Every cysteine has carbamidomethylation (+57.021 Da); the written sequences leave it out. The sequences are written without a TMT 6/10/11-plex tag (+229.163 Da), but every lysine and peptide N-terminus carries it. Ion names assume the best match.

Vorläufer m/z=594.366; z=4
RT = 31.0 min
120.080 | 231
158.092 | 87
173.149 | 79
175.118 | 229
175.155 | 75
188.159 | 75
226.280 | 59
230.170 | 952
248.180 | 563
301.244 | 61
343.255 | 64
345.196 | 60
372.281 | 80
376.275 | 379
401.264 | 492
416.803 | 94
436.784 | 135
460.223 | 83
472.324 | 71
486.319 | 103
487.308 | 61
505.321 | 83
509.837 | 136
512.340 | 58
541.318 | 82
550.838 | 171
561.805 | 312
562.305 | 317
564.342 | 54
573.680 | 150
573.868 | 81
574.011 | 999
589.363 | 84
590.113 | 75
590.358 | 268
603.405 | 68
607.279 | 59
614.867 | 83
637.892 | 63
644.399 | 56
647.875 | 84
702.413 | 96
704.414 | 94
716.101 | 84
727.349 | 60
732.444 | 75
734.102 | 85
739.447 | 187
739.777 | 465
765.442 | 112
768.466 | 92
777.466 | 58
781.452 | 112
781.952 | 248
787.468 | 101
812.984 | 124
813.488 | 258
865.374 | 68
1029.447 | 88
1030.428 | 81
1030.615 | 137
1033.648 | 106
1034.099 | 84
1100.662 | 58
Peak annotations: 230.17 [intact tag]; 301.24 [a1]; 376.28 [y1]; 401.26 [b3(2+)]; 416.80 [y3(2+)]; 436.78 [b4(2+)]; 472.32 [y4-H2O(2+)]; 486.32 [b5(2+)]; 509.84 [y5(2+)]; 550.84 [b6(2+)]; 573.87 [y6(2+)]; 590.11 [prec-NH3(4+)]; 614.87 [b7(2+)]; 637.89 [y7(2+)]; 702.41 [y8(2+)]; 787.47 [y10(2+)]; 1100.66 [b6]
ID: VKDAVEQQGEVKK [confident, 99%]
Modifications: only the fixed ones; Molecular formula: C94[13C]16H188N22[15N]4O30; Calculated mass: 2373.4403 Da; Protein match: Cell growth-regulating nucleolar protein (LYAR, Q9NX58); Measured neutral mass: 2373.435 Da

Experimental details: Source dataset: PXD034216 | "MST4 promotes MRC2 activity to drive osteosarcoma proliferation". Sample species: Homo sapiens. The sample: strain: SaOS-2; material: osteosarcoma cells; tmt mix: MST4 overexpression and empty vector control, three replicates each. The protease here was trypsin. The measurements used Orbitrap Fusion as the mass spectrometer and HCD for fragmentation.